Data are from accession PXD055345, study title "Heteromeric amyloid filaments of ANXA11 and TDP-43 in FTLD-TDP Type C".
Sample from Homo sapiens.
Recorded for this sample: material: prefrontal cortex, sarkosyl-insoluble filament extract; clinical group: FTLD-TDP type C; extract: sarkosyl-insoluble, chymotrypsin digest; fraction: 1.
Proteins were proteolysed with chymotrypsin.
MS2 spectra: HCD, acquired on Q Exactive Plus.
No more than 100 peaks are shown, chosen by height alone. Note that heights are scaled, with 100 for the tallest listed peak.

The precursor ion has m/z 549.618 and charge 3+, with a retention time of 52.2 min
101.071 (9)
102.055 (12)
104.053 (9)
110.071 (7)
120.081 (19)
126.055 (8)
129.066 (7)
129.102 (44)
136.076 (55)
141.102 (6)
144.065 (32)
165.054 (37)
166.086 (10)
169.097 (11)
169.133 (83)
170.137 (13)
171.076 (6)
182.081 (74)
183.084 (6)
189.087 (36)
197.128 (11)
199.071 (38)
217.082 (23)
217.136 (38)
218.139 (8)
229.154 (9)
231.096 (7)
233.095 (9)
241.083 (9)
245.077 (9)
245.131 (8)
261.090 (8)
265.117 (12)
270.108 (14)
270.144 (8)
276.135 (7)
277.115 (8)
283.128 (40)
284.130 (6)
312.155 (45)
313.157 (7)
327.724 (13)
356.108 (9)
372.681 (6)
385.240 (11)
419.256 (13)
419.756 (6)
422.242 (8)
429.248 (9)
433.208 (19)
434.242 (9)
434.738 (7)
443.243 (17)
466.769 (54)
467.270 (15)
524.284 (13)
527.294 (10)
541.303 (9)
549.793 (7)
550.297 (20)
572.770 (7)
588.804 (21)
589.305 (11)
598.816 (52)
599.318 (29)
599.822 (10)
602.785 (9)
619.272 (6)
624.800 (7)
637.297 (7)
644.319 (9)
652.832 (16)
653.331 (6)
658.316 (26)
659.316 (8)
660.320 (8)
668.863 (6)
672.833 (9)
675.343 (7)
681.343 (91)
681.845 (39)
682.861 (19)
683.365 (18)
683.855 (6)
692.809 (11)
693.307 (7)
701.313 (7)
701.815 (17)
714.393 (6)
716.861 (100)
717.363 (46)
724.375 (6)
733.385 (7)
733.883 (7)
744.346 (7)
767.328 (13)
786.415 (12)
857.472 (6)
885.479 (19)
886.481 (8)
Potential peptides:
1. RIEGSDKVPVDPATY: 0.99
Modifications: none
Monoisotopic mass: 1645.8312 Da
Backbone bonds with an ion: 7 of 14
From protein: Gelsolin (GSN, Q3SX14)
Observed mass: 1645.832 Da
Residues whose order the peaks leave open: R1-D6, P9-V10, P12-A13
Fragment assignments: 102.055 E immonium | 136.076 Y immonium | 182.081 y1 | 183.084 y1 isotope | 265.117 y2-H2O | 270.144 internal-PAT | 283.128 y2 | 284.130 y2 isotope | 312.155 internal-PVD | 313.157 internal-PVD isotope | 433.208 y4-H2O | 434.242 b8-H2O++ | 443.243 b8++ | 541.303 b10++ | 598.816 b11++ | 599.318 b11++ isotope | 599.822 b11++ 2nd isotope | 658.316 b6 | 659.316 b6 isotope | 682.861 b13++ | 683.365 b13++ isotope | 724.375 b14-H2O++ | 733.385 b14++ | 733.883 b14++ isotope | 786.415 b7 | 885.479 b8 | 886.481 b8 isotope